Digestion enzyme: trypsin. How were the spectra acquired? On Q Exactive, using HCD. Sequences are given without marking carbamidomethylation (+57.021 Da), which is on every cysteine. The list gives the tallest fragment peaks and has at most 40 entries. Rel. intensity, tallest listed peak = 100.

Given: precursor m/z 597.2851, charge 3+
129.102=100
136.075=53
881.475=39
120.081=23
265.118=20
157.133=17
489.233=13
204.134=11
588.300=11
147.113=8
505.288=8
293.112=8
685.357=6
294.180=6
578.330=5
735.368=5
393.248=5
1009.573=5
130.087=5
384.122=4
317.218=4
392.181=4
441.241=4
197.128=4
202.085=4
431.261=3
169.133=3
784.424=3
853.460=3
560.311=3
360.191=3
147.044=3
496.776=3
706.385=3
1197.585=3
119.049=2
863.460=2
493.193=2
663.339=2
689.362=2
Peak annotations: imm. F 120.081 | y1-H2O 129.102 | y1-NH3 130.087 | imm. Y 136.075 | y1 147.113 | y2 204.134 | a2 265.118 | b2 293.112 | y3 317.218 | y4 431.261 | y5 578.330 | y11²⁺ 663.339 | y6-NH3 689.362 | y6 706.385 | y7 853.460 | y10 1197.585
Possible peptides:
1) YEGDKSEQFQFNIGK (confident)
Mods: none
Molecular formula: C80H116N20O27
Theoretical neutral mass: 1788.8319 Da